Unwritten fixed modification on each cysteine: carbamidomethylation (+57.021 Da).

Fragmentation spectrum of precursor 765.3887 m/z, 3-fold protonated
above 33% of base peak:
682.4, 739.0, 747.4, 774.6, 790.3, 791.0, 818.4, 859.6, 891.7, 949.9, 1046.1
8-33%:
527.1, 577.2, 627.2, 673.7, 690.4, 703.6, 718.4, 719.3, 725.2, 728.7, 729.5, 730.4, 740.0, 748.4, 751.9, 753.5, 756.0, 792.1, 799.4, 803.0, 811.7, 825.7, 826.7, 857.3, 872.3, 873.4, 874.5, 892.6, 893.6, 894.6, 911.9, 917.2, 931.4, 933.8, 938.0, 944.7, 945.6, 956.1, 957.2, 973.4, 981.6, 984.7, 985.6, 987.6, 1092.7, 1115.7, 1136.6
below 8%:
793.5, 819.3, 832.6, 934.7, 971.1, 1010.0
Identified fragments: 577.2 = y5 | 682.4 = b10^2+ | 690.4 = y6 | 739.0 = b11^2+ | 747.4 = y7 | 748.4 = y7 M+1 | 774.6 = b12^2+ | 803.0 = b13^2+ | 818.4 = y8 | 819.3 = y8 M+1 | 859.6 = b14^2+ | 917.2 = b15^2+ | 931.4 = y9 | 973.4 = b7 | 981.6 = b16^2+ | 1046.1 = b17^2+ | 1136.6 = b8
Rank 1: RFFPYYVYNLIAGLDEEGK - 99%
Chemical formula: C110H156N24O30
Monoisotopic mass: 2293.1419 Da
Matched intensity: 43%
Cleavages seen: 10 of 18
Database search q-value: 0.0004
Observed mass: 2293.144 Da
Order not fixed by the main ion series: R1-V7, N9-L10, G18-K19

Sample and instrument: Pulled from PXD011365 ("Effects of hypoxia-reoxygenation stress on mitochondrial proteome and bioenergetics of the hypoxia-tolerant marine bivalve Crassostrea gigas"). The biological source of the sample is Magallana gigas. Sample details: material: gill mitochondria; extract: phosphoprotein-enriched mitochondrial proteins. The digest was prepared with trypsin. Fragmentation: CID. MS2 resolution: low (0.5 m/z tolerance).